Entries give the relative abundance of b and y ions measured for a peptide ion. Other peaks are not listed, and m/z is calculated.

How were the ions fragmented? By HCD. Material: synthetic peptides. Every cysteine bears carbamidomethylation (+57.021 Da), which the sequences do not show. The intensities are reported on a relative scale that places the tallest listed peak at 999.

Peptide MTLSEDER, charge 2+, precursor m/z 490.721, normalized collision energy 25
<175.12, 30> [y_1]
<233.10, 390> [b_2]
<304.16, 170> [y_2]
<374.68, 70> [y_6++]
<419.19, 60> [y_3]
<425.20, 30> [y_7++]
<548.23, 120> [y_4]
<635.26, 769> [y_5]
<748.35, 999> [y_6]
<849.39, 470> [y_7]

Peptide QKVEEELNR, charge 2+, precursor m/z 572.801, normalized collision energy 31
<175.12, 60> [y_1]
<257.16, 30> [b_2]
<289.16, 70> [y_2]
<356.23, 110> [b_3]
<402.25, 130> [y_3]
<508.77, 140> [y_8++]
<531.29, 240> [y_4]
<660.33, 370> [y_5]
<789.37, 759> [y_6]
<888.44, 999> [y_7]
<1016.54, 30> [y_8]

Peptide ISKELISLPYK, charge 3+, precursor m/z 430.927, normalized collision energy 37
<147.11, 290> [y_1]
<201.12, 90> [b_2]
<204.12, 60> [y_3++]
<310.18, 430> [y_2]
<329.22, 60> [b_3]
<407.23, 999> [y_3]
<458.26, 180> [b_4]
<520.31, 60> [y_4]
<571.34, 80> [b_5]
<607.34, 110> [y_5]
<720.43, 30> [y_6]
<771.46, 10> [b_7]
<833.51, 20> [y_7]
<962.56, 30> [y_8]

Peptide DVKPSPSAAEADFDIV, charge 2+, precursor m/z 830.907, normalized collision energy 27
<118.09, 40> [y_1]
<215.10, 160> [b_2]
<231.17, 500> [y_2]
<343.20, 150> [b_3]
<346.20, 30> [y_3]
<391.71, 40> [b_8++]
<427.22, 130> [b_9++]
<491.75, 240> [b_10++]
<493.27, 40> [y_4]
<527.28, 280> [b_5]
<584.78, 260> [b_12++]
<658.31, 100> [b_13++]
<679.33, 20> [y_6]
<711.37, 120> [b_7]
<715.83, 460> [b_14++]
<772.37, 110> [b_15++]
<782.40, 260> [b_8]
<808.37, 20> [y_7]
<853.44, 320> [b_9]
<982.48, 370> [b_10]
<1053.52, 280> [b_11]
<1134.53, 40> [y_11]
<1168.55, 390> [b_12]
<1315.62, 150> [b_13]
<1318.62, 100> [y_13]
<1430.64, 999> [b_14]
<1446.71, 30> [y_14]
<1543.73, 20> [b_15]

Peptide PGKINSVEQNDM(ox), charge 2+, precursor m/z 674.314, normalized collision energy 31
<155.08, 50> [b_2]
<166.05, 999> [y_1]
<281.08, 699> [y_2]
<283.18, 460> [b_3]
<395.12, 519> [y_3]
<396.26, 460> [b_4]
<477.26, 60> [b_9++]
<510.30, 330> [b_5]
<523.18, 260> [y_4]
<591.79, 779> [b_11++]
<597.34, 160> [b_6]
<652.22, 200> [y_5]
<696.40, 609> [b_7]
<825.45, 350> [b_8]
<838.32, 120> [y_7]
<953.51, 220> [b_9]
<1067.55, 310> [b_10]
<1182.57, 240> [b_11]

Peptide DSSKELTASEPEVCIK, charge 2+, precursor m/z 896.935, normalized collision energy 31
<147.11, 110> [y_1]
<203.07, 30> [b_2]
<260.20, 120> [y_2]
<290.10, 10> [b_3]
<418.19, 160> [b_4]
<420.23, 519> [y_3]
<519.30, 260> [y_4]
<547.24, 589> [b_5]
<637.79, 10> [b_12++]
<660.32, 420> [b_6]
<745.39, 999> [y_6]
<752.39, 140> [y_13++]
<761.37, 140> [b_7]
<795.91, 80> [y_14++]
<832.40, 150> [b_8]
<839.42, 80> [y_15++]
<874.43, 200> [y_7]
<919.44, 70> [b_9]
<961.47, 519> [y_8]
<1032.50, 579> [y_9]
<1048.48, 200> [b_10]
<1133.55, 819> [y_10]
<1246.63, 480> [y_11]
<1274.57, 60> [b_12]
<1373.64, 30> [b_13]
<1375.68, 320> [y_12]
<1503.77, 10> [y_13]
<1533.67, 10> [b_14]

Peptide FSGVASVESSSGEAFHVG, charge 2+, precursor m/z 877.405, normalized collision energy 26
<235.11, 150> [b_2]
<292.13, 320> [b_3]
<312.17, 310> [y_3]
<391.20, 260> [b_4]
<459.24, 130> [y_4]
<462.23, 220> [b_5]
<530.27, 150> [y_5]
<549.27, 110> [b_6]
<648.34, 100> [b_7]
<682.31, 60> [y_14++]
<716.34, 190> [y_7]
<760.35, 50> [y_16++]
<790.35, 60> [b_16++]
<803.37, 210> [y_8]
<890.40, 230> [y_9]
<977.43, 589> [y_10]
<1106.47, 999> [y_11]
<1205.54, 430> [y_12]
<1292.58, 909> [y_13]
<1295.57, 50> [b_14]
<1363.61, 789> [y_14]

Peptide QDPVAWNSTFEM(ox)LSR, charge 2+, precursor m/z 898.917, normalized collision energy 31
<175.12, 100> [y_1]
<244.09, 330> [b_2]
<262.15, 110> [y_2]
<341.15, 160> [b_3]
<375.24, 70> [y_3]
<440.21, 180> [b_4]
<511.25, 320> [b_5]
<522.27, 110> [y_4]
<643.80, 10> [y_10++]
<651.31, 150> [y_5]
<679.31, 60> [y_11++]
<697.33, 210> [b_6]
<777.37, 999> [y_13++]
<798.38, 160> [y_6]
<811.37, 40> [b_7]
<834.89, 10> [y_14++]
<899.43, 360> [y_7]
<986.46, 509> [y_8]
<1100.50, 989> [y_9]
<1286.58, 899> [y_10]
<1357.62, 699> [y_11]
<1456.69, 60> [y_12]
<1553.74, 170> [y_13]

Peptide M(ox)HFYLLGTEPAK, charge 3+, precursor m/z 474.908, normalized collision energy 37
<147.11, 220> [y_1]
<218.15, 200> [y_2]
<285.10, 509> [b_2]
<315.20, 999> [y_3]
<432.17, 689> [b_3]
<444.25, 50> [y_4]
<545.29, 60> [y_5]
<595.23, 480> [b_4]
<602.31, 509> [y_6]
<708.32, 200> [b_5]
<715.40, 130> [y_7]

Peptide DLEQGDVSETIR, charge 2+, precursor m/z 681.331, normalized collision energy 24
<175.12, 110> [y_1]
<229.12, 529> [b_2]
<288.20, 40> [y_2]
<358.16, 360> [b_3]
<389.25, 130> [y_3]
<486.22, 160> [b_4]
<502.75, 220> [y_9++]
<518.29, 140> [y_4]
<543.24, 60> [b_5]
<567.28, 290> [y_10++]
<605.33, 629> [y_5]
<658.27, 60> [b_6]
<704.39, 230> [y_6]
<757.34, 120> [b_7]
<819.42, 240> [y_7]
<876.44, 999> [y_8]
<1004.50, 689> [y_9]
<1133.54, 250> [y_10]